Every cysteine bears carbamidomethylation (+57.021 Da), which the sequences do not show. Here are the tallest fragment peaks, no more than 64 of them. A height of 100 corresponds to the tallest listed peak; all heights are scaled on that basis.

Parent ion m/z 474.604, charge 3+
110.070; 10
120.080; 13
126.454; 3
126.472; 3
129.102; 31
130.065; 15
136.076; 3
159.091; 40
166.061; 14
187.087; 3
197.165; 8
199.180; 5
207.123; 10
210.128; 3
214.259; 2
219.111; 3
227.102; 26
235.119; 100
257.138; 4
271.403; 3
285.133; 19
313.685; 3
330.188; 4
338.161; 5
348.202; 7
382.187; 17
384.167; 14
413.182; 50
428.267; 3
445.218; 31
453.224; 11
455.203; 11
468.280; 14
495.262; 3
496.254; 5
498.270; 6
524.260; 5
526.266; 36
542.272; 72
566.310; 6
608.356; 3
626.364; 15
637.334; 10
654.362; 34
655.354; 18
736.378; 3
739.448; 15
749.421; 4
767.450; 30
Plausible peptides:
* KIPEWLLPHFAA, probability 90%
Formula: C71H104N16O15
Calculated mass: 1420.7867 Da
Cleavages seen: 5 of 11
Observed mass: 1420.790 Da
Peptide ends: one end was not made by the enzyme
Residues whose order the peaks leave open: K1-E4, H9-A12
Fragment annotation:
542.272: y5
413.182: PEW internal
159.091: immonium W
526.266: IPEW internal
654.362: b5
445.218: y4
767.450: b6
655.354: y6
382.187: PHF internal
739.448: a6
626.364: a5
468.280: b4
120.080: immonium F
453.224: PHFA internal
637.334: b5-NH3
110.070: immonium H
348.202: LPH internal

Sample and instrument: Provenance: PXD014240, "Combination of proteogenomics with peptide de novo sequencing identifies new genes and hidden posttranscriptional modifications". Origin (species): Sordaria macrospora. Sample conditions: strain: R19027 (wild type); genotype: wild type; genome: PRJNA391581; material: mycelium; time: 7 days; medium: BMM liquid medium; method: trypsin digestion, pH 8. The proteins had been digested by trypsin.